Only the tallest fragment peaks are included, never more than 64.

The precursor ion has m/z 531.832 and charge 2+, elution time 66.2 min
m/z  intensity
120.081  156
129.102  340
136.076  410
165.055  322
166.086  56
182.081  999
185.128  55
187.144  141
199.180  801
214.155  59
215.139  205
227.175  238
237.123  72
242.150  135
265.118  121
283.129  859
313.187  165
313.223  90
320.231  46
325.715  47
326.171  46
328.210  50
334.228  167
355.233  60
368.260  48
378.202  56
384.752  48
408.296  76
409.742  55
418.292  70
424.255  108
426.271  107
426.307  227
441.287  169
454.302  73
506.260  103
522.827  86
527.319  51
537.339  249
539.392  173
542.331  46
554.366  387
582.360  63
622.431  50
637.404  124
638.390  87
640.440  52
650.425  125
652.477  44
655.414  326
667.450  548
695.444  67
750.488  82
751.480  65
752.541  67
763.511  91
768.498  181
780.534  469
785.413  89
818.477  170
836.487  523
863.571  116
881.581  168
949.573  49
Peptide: LIKAIQLTY, probability 99%
Intensity explained: 69%; Protein: Fibrinogen gamma chain (FGG, P02679); Position in protein: 86-94; Taxon: Homo sapiens
Peak identities:
136.076 → Y immonium
182.081 → y1
185.128 → internal AI
187.144 → internal LT-CO
199.180 → a2
214.155 → internal IQ-CO
215.139 → internal LT
227.175 → b2
242.150 → internal IQ
265.118 → y2-H2O
283.129 → y2
313.187 → internal AIQ
313.223 → internal IKA
325.715 → b6-NH3 2+
334.228 → b6 2+
355.233 → internal IQL
378.202 → y3-H2O
408.296 → b4-H2O
409.742 → y7-H2O 2+
426.271 → internal AIQL
426.307 → b4
506.260 → y4-H2O
522.827 → p-H2O 2+
539.392 → b5
650.425 → b6-NH3
667.450 → b6
752.541 → a7
763.511 → b7-NH3
780.534 → b7
818.477 → y7-H2O
836.487 → y7
863.571 → b8-H2O
881.581 → b8
949.573 → y8

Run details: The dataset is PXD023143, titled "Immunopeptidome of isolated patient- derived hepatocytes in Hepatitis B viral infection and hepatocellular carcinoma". Origin (species): Homo sapiens. The experiment did not involve protease digestion of the sample. Note that the data were acquired on Orbitrap Fusion Lumos with HCD fragmentation.